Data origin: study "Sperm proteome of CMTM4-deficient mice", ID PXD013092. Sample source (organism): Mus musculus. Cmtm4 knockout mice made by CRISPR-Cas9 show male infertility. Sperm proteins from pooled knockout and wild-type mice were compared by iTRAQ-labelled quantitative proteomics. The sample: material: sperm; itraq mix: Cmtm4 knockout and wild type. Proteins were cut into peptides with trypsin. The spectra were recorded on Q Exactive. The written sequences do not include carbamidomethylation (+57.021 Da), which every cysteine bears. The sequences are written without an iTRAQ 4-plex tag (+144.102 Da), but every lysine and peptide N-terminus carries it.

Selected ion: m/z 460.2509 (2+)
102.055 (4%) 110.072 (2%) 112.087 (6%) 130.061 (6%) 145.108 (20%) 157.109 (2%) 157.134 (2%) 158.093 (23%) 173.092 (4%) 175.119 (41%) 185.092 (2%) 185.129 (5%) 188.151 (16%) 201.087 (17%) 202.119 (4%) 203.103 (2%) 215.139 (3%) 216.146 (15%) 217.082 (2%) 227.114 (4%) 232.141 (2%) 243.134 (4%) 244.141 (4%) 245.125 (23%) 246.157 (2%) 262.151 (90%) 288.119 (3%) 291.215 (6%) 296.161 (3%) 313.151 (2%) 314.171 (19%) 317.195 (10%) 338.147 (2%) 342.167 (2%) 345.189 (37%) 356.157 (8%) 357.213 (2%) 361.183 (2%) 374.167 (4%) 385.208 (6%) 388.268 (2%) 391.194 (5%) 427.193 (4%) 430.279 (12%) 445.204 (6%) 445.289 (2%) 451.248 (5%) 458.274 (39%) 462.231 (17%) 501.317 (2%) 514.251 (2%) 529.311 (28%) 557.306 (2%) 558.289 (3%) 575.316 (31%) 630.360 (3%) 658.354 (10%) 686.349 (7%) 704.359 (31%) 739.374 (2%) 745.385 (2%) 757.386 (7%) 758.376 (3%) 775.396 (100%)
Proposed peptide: AELAESR - near certain, 99%
Modified residues: only the fixed ones | Calculated monoisotopic mass: 918.4892 Da | Bond coverage: 6 of 6 | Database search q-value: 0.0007 | Measured neutral mass: 918.487 Da | Stretches of unproven order: none
Peak annotations: {"y1": 175.12, "y2": 262.15, "y3": 391.19, "y4": 462.23, "y5": 575.32, "y6": 704.36, "b1": 216.15, "b2": 345.19, "b3": 458.27, "b4": 529.31, "b5": 658.35, "b6": 745.39, "y1-H2O": 157.11, "y1-NH3": 158.09, "y2-H2O": 244.14, "y2-NH3": 245.13, "y3-NH3": 374.17, "y4-NH3": 445.20, "y5-H2O": 557.31, "y5-NH3": 558.29, "y6-H2O": 686.35, "a1": 188.15, "a2": 317.20, "a3": 430.28, "a4": 501.32, "a5": 630.36, "precursor-H2O++": 451.25, "LA-CO internal": 157.13, "AE-CO internal": 173.09, "LA internal": 185.13, "AE internal": 201.09, "EL-CO internal": 215.14, "ES internal": 217.08, "EL internal": 243.13, "AES internal": 288.12, "ELA-H2O internal": 296.16, "ELA internal": 314.17, "imm E": 102.06, "imm R-NH3": 112.09, "whole tag": 145.11}